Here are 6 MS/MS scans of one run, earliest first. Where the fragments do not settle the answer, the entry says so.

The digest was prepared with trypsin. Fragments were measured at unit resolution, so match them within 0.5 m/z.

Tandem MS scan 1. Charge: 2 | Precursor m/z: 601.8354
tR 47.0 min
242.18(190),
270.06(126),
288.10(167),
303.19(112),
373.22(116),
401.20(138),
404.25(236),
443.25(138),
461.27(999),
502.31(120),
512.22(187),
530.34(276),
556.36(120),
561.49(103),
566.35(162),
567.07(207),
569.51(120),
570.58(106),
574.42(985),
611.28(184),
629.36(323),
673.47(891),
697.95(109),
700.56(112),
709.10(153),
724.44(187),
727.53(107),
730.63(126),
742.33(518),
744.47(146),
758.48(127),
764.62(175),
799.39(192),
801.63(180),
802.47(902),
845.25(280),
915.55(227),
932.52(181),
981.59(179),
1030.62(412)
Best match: ATDLQ[+0.9840]VIGTVGK [99%]
Formula: C52H91N13O19
Mass error: +0.7 ppm
Explained intensity: 77%
Backbone bonds with an ion: 9 of 11
Peak identities: 270.06 [b3-18], 288.10 [b3], 303.19 [y3], 373.22 [a4], 401.20 [b4], 404.25 [y4], 443.25 [y5-18], 461.27 [y5], 502.31 [a5], 512.22 [b5-18], 530.34 [b5], 556.36 [y6-18], 566.35 [y11(2+)], 574.42 [y6], 611.28 [b6-18], 629.36 [b6], 673.47 [y7], 724.44 [b7-18], 742.33 [b7], 799.39 [b8], 802.47 [y8], 915.55 [y9], 981.59 [b10-18], 1030.62 [y10]

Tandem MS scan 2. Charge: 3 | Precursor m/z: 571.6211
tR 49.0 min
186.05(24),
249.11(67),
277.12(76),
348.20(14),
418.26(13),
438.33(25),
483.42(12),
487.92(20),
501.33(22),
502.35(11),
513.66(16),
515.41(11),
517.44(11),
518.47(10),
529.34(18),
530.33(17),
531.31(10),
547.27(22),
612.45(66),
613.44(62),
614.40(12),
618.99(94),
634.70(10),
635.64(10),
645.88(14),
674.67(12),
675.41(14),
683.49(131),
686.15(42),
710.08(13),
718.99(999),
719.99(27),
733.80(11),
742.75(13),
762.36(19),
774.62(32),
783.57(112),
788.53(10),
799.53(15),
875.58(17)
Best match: FT[+27.9949]AEVYVLSKEEGGR [65%]; or [+27.9949]-FTAEVYVLSKEEGGR [25%]
Peak identities for the first candidate: 249.11 [a2], 277.12 [b2], 438.33 [y8(2+)], 547.27 [y5], 618.99 [y11(2+)], 683.49 [y12(2+)], 718.99 [y13(2+)], 774.62 [y14-18(2+)], 783.57 [y14(2+)]

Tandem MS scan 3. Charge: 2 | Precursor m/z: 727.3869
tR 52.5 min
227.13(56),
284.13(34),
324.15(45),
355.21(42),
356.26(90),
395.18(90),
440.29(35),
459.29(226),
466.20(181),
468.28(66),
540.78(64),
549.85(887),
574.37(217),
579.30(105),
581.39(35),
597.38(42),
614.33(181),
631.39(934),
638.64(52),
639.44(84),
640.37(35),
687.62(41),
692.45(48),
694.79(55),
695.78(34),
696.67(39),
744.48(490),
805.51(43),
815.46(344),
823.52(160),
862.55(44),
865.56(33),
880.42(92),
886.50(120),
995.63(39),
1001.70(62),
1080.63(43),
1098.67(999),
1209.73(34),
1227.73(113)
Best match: ILEPDAALGN[+0.9840]GGLGR [99%]
Formula: C62H104N18O22
Mass error: +1.4 ppm
Explained intensity: 84%
Backbone bonds with an ion: 9 of 14
Peak identities: 227.13 [b2], 356.26 [b3], 459.29 [y5], 549.85 [y12(2+)], 574.37 [y6], 614.33 [y7-17 or y13(2+)], 631.39 [y7], 639.44 [b6], 640.37 [b6 M+1], 692.45 [b7-18], 744.48 [y8], 805.51 [b8-18], 815.46 [y9], 823.52 [b8], 862.55 [b9-18], 880.42 [b9], 886.50 [y10], 995.63 [b10], 1001.70 [y11], 1080.63 [y12-18], 1098.67 [y12], 1209.73 [y13-18], 1227.73 [y13]

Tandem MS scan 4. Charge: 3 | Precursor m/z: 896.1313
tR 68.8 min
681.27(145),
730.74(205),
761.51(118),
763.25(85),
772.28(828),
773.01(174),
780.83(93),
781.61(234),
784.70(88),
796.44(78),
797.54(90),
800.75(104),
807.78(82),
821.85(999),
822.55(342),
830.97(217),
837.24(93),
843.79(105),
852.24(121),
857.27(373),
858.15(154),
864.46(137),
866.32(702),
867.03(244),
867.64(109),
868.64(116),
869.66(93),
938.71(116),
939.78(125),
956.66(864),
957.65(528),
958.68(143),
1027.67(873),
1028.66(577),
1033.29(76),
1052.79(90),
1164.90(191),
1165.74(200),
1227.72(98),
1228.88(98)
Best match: HGPLALVDN[+0.9840]DMPVVTVAPNNELLEK [70%]
Peak identities: 681.27 [b13(2+)], 730.74 [b14(2+)], 772.28 [b15-18(2+)], 857.27 [b17-18(2+)], 866.32 [b17(2+)], 956.66 [y8], 957.65 [y8 M+1], 1027.67 [y9], 1227.72 [y11]

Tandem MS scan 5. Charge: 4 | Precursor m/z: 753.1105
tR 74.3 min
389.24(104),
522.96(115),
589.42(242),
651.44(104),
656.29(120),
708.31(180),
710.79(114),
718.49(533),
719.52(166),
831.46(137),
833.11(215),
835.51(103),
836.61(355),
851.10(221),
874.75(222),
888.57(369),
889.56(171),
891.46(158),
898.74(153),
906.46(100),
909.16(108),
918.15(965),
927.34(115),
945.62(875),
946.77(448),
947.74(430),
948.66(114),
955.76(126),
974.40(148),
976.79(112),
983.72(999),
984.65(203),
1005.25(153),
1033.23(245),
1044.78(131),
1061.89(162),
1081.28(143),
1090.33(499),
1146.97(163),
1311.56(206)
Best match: GILN[+0.9840]GDYDHLPEQAFYMVGGIEEAIEK [75%]
Peak identities: 389.24 [y3], 522.96 [y10(2+)], 589.42 [y5], 718.49 [y6], 719.52 [y6 M+1], 831.46 [y7 or b8-18], 836.61 [b15(2+)], 888.57 [y8], 889.56 [y8 M+1], 898.74 [y16-18(2+)], 909.16 [b16-18(2+)], 918.15 [b16(2+)], 945.62 [y9], 946.77 [y9 M+1], 983.72 [b17(2+)], 1033.23 [b18(2+)], 1044.78 [y10], 1061.89 [b19(2+)], 1081.28 [y19(2+) or b20-18(2+)], 1090.33 [b20(2+)], 1146.97 [b21(2+)], 1311.56 [b24(2+)]

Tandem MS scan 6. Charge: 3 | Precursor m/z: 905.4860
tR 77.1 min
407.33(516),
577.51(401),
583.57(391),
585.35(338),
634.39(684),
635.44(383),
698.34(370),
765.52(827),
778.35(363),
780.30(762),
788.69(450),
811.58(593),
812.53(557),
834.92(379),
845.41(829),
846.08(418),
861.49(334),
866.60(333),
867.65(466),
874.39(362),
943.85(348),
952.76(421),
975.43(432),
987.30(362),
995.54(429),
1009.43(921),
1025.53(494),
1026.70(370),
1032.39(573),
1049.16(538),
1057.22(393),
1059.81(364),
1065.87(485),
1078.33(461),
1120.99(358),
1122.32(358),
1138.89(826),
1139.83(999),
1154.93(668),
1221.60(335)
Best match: DGGELLLLDVIPLSLGLETMGGLMEK via the M+1 peak [90%]
Formula: C120H205N27O39S2
Explained intensity: 29%
Backbone bonds with an ion: 10 of 25
Peak identities: 407.33 [y3], 577.51 [y5], 585.35 [b6], 634.39 [y6], 765.52 [y7], 788.69 [y15(2+)], 811.58 [b8], 845.41 [y16(2+)], 866.60 [y8], 975.43 [b19(2+)], 995.54 [y9]